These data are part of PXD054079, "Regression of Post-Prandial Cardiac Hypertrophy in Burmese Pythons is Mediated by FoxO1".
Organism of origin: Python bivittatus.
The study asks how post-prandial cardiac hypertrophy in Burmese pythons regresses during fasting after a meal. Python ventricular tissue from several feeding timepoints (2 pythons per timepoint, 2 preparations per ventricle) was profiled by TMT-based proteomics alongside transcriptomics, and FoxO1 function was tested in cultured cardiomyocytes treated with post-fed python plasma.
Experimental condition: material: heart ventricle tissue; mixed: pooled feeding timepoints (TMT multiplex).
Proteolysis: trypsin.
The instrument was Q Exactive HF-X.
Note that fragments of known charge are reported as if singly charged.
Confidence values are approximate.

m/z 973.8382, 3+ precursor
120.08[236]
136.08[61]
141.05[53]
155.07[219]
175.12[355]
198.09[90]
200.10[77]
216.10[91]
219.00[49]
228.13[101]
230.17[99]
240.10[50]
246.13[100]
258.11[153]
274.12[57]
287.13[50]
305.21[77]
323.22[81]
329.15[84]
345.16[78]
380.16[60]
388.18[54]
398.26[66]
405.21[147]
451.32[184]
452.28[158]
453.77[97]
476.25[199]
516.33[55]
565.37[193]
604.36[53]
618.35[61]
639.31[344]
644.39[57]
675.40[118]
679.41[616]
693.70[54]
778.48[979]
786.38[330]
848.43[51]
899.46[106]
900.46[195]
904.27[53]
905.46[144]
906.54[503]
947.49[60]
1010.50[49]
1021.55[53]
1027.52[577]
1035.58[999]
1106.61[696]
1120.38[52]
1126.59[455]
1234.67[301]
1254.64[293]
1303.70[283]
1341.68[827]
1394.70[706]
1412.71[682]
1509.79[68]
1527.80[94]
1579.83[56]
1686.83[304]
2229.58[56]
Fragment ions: 175.12 is y1 +R; 405.21 is y3 +TE; 476.25 is y4 +A; 639.31 is y5 +Y; 786.38 is y6 +F; 899.46 is y7 +L; 1027.52 is y8 +Q; 1126.59 is y9 +V; 1254.64 is y10 +Q; 1341.68 is y11 +S; 1412.71 is y12 +A; 452.28 is b1 +[+304.2071]-F; 565.37 is b2 +L; 679.41 is b3 +N; 778.48 is b4 +V; 906.54 is b5 +Q; 1035.58 is b6 +E; 1106.61 is b7 +A; 1234.67 is b8 +Q; 1394.70 is b9 +C[+57.0215]; 287.13 is y2-NH3; 388.18 is y3-NH3; 1010.50 is y8-NH3; 198.09 is int SQ-H2O; 200.10 is int AQ; 216.10 is int SQ; 228.13 is int LN; 240.10 is int QE-H2O; 246.13 is int C[+57.0215]L-CO; 258.11 is int QE; 274.12 is int C[+57.0215]L; 329.15 is int QEA; 345.16 is int C[+57.0215]LA; 120.08 is imm. F; 136.08 is imm. Y; 305.21 is whole tag
Candidates, best first:
1. [+304.2071]-FLNVQEAQC[+57.0215]LASQVQLFYATER 99%
PTMs: a TMTpro tag on the N-terminus and carbamidomethylation on C9 | Molecular formula: C124[13C]7H204N32[15N]2O39S | Matched intensity: 80% | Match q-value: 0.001 | Taxon: Python bivittatus | Precursor neutral mass: 2918.493 Da | Order taken from the database: T20-E21